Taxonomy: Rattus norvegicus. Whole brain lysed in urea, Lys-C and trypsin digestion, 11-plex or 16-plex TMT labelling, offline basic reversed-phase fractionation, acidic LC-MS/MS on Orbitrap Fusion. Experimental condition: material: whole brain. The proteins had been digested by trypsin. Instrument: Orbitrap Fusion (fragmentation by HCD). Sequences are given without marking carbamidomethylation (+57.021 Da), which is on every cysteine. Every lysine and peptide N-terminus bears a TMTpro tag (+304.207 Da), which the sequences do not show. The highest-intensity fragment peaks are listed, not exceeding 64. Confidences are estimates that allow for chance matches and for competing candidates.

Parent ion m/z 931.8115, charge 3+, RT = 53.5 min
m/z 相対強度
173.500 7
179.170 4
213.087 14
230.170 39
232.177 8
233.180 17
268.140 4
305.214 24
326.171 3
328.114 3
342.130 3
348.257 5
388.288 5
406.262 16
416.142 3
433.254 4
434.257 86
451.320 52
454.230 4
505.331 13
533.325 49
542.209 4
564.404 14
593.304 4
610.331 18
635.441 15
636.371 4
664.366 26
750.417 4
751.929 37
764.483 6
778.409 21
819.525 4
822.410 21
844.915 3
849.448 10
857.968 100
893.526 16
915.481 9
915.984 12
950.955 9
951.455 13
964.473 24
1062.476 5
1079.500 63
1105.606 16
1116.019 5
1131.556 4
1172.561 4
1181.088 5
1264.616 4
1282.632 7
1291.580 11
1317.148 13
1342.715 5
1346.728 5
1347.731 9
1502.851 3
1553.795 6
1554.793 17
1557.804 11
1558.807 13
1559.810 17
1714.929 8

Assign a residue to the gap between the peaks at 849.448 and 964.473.
Spacing 115.025 -> aspartate (D), residue mass 115.027.

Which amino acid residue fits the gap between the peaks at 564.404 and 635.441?
The gap is 71.037, which matches alanine (A), residue mass 71.037.

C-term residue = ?
K (lysine).

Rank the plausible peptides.
EVMNADDPDLQRPDEEAIK, probability 99%

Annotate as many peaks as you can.
internal-DP = 213.09, tag ion = 305.21, internal-PDL = 326.17, internal-DDP = 328.11, internal-PDE = 342.13, a1 = 406.26, internal-NADD = 416.14, b1 = 434.26, y1 = 451.32, internal-PDLQ = 454.23, a2 = 505.33, b2 = 533.33, internal-PDEEA = 542.21, y2 = 564.40, internal-PDLQR = 610.33, y3 = 635.44, a3 = 636.37, b3 = 664.37, a4 = 750.42, y10++ = 751.93, y4 = 764.48, b4 = 778.41, b12++ = 844.92, b5 = 849.45, y12++ = 857.97, y5 = 893.53, y13++ = 915.48, y13++ M+1 = 915.98, b14++ = 950.96, b14++ M+1 = 951.46, b6 = 964.47, b7-NH3 = 1062.48, b7 = 1079.50, y7 = 1105.61, b9 = 1291.58, y10 = 1502.85, y12 = 1714.93

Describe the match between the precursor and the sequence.
The theoretical m/z is 931.8122, which gives an error of -0.8 ppm.

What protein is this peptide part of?
SNW domain-containing protein 1 (Snw1, D4A8G7), residues 181 to 199.

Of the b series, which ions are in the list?
b1, b2, b3, b4, b5, b6, b7, b9, b12 and b14.

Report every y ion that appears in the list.
y1, y2, y3, y4, y5, y7, y10, y12 and y13.